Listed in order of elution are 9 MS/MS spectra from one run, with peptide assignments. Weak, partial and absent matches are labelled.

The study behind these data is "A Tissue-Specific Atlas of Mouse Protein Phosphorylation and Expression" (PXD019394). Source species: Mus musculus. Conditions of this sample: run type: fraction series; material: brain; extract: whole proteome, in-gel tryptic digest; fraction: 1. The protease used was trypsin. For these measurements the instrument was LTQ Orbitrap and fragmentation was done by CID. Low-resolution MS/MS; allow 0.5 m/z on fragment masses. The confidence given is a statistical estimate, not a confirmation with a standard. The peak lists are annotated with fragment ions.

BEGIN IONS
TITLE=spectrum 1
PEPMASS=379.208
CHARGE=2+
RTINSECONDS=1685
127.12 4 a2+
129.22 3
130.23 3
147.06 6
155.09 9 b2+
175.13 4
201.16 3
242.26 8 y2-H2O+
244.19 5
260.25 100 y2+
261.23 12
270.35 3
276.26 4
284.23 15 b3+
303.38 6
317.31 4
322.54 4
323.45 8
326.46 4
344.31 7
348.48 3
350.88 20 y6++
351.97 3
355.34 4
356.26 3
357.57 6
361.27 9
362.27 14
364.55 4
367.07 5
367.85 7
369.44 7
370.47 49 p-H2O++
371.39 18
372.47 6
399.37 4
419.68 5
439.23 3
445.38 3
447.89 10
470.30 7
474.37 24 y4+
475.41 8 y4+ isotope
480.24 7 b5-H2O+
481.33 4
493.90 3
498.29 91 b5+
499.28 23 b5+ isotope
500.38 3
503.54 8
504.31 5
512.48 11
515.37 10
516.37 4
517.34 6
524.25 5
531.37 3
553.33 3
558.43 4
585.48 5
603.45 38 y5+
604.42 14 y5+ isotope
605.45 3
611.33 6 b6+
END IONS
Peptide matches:
1) GPEVDIK, probability 0.60
2) other, probability 0.40

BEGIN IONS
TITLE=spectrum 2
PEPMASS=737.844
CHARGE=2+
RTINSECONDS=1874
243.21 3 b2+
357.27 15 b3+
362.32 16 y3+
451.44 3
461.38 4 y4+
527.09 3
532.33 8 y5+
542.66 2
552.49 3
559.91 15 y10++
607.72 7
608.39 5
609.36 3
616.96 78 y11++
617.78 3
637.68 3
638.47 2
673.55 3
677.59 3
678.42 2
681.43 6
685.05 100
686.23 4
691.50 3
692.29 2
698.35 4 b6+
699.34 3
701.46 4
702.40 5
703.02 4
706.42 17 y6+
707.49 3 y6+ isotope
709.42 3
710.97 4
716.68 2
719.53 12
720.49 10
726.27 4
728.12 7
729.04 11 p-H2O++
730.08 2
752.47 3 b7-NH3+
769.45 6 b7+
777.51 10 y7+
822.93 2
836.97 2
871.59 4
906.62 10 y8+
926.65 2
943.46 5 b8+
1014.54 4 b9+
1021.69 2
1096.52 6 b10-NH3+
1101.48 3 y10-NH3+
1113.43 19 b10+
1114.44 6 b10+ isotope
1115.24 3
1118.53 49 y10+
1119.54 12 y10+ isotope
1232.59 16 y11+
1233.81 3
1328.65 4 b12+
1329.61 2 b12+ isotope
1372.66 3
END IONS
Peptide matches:
1) LENPDEAC(pam)AVSQK, probability 0.90
Mods: propionamide on C8
Calculated mass: 1473.6770 Da
Species: Mus musculus

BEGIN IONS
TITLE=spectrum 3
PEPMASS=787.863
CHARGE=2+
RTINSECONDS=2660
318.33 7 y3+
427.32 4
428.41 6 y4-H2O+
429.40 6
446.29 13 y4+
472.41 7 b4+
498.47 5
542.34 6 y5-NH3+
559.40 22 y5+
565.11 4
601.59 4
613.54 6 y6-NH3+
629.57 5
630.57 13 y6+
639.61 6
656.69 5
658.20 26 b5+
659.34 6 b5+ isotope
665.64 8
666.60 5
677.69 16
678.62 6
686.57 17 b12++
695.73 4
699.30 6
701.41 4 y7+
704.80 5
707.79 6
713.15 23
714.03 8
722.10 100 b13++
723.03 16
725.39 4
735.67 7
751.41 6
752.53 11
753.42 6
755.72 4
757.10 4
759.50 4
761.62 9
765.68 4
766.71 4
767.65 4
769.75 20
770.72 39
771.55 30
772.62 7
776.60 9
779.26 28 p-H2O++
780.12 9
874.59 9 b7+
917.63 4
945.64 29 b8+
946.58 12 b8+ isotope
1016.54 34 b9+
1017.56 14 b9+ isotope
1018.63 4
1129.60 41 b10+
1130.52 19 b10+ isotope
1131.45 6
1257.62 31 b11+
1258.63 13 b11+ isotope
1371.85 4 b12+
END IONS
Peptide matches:
1) GREEWESAALQNAN, probability 0.99
Mods: none
Calculated mass: 1573.7121 Da
Species: Mus musculus

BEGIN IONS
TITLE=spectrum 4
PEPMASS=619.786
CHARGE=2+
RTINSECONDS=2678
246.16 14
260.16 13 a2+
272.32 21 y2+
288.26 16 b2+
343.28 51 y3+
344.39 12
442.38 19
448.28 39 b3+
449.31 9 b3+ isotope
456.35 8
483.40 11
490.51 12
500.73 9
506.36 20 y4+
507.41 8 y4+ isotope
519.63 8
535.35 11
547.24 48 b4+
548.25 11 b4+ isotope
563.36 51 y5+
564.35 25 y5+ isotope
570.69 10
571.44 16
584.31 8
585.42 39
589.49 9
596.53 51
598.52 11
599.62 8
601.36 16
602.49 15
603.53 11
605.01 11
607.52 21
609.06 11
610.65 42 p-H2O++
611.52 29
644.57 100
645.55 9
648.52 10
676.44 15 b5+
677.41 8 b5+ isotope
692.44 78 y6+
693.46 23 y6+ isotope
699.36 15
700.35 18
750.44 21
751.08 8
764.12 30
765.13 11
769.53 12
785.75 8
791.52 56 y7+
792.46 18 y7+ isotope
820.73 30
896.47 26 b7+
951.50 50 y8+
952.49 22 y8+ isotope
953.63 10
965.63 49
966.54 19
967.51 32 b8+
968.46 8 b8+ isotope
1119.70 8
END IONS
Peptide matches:
1) C(pam)LC(cam)VEGYAPR, probability 0.75
2) other, probability 0.25

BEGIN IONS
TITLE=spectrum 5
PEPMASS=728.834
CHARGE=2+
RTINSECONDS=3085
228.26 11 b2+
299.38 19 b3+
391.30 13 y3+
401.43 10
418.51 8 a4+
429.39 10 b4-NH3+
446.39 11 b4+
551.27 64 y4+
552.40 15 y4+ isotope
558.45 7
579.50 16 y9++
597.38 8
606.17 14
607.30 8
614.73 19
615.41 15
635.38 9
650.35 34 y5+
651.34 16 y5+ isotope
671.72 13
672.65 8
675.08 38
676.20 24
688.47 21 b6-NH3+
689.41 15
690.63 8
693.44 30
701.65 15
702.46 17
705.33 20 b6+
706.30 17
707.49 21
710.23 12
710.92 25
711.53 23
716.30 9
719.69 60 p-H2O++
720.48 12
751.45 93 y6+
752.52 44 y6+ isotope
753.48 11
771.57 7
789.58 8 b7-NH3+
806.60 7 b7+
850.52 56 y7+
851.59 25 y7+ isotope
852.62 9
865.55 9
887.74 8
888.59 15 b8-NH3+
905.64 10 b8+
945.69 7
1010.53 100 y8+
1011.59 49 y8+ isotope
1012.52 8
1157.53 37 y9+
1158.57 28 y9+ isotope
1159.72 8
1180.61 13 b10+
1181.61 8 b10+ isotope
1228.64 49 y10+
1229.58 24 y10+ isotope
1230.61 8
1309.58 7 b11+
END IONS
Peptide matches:
1) LNAFC(cam)VTVC(cam)DEK selected as M+1, probability 0.99
Mods: carbamidomethylation on C5 and carbamidomethylation on C9
Calculated mass: 1454.6534 Da
Species: Mus musculus

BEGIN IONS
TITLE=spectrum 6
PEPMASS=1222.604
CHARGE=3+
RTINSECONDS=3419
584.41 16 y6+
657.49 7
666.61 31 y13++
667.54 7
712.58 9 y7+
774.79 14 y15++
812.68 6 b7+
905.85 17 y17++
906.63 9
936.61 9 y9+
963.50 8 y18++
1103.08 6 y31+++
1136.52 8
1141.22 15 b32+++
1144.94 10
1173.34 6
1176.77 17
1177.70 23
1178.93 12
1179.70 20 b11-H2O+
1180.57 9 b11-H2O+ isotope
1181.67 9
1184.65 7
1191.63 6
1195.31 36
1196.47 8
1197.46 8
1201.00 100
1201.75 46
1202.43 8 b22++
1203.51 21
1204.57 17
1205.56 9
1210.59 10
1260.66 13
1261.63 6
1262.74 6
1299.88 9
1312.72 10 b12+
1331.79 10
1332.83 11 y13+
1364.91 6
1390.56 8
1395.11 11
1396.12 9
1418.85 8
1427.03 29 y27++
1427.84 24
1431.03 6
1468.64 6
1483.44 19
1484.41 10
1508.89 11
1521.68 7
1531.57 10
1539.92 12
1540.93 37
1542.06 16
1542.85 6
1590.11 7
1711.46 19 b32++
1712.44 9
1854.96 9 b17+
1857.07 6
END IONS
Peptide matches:
1) AWTQVLLGQAEDKAEVDM(ox)DTDAPQ(deam)VSHKPGGEPK selected as M+1, probability 0.55
2) AWTQVLLGQAEDKAEVDM(ox)DTDAPQVSHKPGGEPK selected as M+2, probability 0.30
Either deamidation, or the instrument picked a heavier isotope.
Species: Mus musculus

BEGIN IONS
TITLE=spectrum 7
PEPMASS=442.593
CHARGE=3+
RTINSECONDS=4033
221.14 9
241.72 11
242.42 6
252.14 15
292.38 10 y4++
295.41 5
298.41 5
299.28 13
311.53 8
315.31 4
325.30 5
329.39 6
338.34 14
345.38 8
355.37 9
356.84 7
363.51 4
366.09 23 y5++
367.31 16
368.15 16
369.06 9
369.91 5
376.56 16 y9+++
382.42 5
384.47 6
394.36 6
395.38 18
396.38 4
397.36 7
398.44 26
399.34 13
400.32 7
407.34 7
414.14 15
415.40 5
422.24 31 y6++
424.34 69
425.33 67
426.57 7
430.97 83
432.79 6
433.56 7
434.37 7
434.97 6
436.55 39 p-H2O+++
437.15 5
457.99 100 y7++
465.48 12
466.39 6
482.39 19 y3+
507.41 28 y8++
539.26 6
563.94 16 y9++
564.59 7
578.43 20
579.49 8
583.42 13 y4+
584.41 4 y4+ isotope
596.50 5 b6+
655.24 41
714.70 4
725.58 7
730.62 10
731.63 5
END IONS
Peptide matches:
1) QALVAIFTH(cam)LR, probability 0.65
2) other, probability 0.35

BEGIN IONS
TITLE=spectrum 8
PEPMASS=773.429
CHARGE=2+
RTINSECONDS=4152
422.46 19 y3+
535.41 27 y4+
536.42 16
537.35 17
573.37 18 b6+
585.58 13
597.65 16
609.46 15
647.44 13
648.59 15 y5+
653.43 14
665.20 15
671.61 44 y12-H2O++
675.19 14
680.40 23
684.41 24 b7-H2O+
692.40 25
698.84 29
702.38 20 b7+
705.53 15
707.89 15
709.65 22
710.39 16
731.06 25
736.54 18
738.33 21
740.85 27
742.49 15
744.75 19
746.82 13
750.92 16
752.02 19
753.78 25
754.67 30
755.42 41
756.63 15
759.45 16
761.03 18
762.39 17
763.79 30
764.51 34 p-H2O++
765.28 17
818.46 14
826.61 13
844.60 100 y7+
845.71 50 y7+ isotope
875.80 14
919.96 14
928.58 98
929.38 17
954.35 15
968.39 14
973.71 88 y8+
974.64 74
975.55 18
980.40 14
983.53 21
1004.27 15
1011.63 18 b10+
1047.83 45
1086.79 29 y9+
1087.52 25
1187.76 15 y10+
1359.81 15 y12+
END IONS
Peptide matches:
1) SVGN(deam)TIEPVILFQK, probability 0.98
Mods: deamidation on N4
Calculated mass: 1544.8450 Da
Species: Mus musculus

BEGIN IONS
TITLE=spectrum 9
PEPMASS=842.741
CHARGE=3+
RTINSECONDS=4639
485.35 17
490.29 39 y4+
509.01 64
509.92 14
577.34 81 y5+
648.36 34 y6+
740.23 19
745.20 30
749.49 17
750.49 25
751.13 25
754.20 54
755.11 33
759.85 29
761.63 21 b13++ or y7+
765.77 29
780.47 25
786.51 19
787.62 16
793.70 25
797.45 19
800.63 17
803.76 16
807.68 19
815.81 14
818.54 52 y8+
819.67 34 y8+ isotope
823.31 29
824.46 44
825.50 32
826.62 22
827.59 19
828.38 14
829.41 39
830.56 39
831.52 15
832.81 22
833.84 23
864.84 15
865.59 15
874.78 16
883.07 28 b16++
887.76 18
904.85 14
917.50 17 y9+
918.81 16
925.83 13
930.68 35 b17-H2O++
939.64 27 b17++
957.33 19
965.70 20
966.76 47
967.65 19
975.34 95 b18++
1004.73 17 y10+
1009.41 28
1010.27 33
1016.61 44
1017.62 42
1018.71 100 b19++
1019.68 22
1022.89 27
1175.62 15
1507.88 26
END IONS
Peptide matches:
1) AMFDHLSYLLENSSVGLASPAM(ox)R selected as M+1, probability 0.55
2) AMFDHLSYLLEN(deam)SSVGLASPAM(ox)R, probability 0.35
Either deamidation, or the instrument picked a heavier isotope.
Species: Mus musculus